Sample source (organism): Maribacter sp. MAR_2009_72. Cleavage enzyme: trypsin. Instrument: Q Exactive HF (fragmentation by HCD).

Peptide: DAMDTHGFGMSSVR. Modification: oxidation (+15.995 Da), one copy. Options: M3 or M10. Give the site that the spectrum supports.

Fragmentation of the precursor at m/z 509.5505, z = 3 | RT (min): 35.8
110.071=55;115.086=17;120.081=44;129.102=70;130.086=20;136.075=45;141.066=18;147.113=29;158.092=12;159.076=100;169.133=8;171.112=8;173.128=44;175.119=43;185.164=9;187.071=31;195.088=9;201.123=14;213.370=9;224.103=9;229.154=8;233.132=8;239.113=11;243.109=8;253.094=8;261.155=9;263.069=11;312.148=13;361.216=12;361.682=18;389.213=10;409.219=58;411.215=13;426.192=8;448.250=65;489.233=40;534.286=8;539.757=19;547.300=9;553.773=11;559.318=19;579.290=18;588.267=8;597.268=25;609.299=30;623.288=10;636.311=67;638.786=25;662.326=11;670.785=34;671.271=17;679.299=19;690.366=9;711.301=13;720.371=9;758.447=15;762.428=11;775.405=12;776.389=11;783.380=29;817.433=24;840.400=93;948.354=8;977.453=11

There is a fit between y9²⁺ at 489.233, y6 at 636.311 and y8 at 840.400 and M3, and none between y9²⁺ at 489.233, y6 at 636.311 and y8 at 840.400 and M10. The modification is on M3: DAM(ox)DTHGFGMSSVR.

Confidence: 99%
Assigned peaks: 175.119: y1; 361.216: y3; 448.250: y4; 579.290: y5; 636.311: y6; 783.380: y7; 840.400: y8; 977.453: y9; 489.233: y9²⁺; 539.757: y10²⁺; 597.268: y11²⁺; 670.785: y12²⁺; 187.071: b2; 948.354: b9; 158.092: y1-NH3; 588.267: y11-H2O²⁺; 638.786: y12-CH4SO²⁺; 159.076: a2; 195.088: internal HG; 239.113: internal TH; 263.069: internal M(ox)D; 110.071: imm. H; 120.081: imm. F